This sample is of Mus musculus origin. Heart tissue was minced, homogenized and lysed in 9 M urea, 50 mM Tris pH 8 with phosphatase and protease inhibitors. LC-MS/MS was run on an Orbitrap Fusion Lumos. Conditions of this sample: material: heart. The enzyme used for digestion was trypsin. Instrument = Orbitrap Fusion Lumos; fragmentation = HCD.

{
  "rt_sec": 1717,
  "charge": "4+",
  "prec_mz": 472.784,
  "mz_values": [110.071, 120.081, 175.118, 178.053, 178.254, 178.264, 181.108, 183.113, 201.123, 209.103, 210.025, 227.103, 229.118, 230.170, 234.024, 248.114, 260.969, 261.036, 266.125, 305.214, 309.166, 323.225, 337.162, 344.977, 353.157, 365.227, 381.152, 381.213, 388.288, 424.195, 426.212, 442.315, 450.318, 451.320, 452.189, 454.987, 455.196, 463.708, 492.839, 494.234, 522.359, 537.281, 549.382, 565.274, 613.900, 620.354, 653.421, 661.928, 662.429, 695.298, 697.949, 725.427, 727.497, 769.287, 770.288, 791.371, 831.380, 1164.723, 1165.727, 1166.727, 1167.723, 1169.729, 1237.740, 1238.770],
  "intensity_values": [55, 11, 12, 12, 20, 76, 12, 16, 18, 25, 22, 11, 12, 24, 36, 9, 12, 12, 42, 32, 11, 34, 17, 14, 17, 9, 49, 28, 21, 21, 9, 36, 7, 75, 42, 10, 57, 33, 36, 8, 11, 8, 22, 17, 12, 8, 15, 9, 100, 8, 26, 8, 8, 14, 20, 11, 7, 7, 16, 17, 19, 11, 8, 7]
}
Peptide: LDGAHAPELTK[+304.2071]K[+304.2071] (99%)
PTMs: a TMTpro tag on K11 and a TMTpro tag on K12 | Explained intensity: 42% | Cleavages seen: 8 of 11 | Protein: Glutaredoxin-3 (Glrx3, Q9CQM9) | Residues: 102-113 | Observed mass: 1887.107 Da | Order not shown by the fragments: L1-D2, G3-H5
Assigned peaks:
- 110.071: imm(H)
- 201.123: a(2)
- 229.118: b(2)
- 266.125: internal-GAH
- 305.214: tag ion
- 337.162: internal-GAHA
- 381.152: internal-DGAH
- 442.315: y(2)^2+
- 451.320: y(1)
- 492.839: y(3)^2+
- 494.234: b(5)
- 537.281: a(6)
- 549.382: y(4)^2+
- 565.274: b(6)
- 613.900: y(5)^2+
- 653.421: y(6)-H2O^2+
- 662.429: y(6)^2+
- 697.949: y(7)^2+
- 791.371: b(8)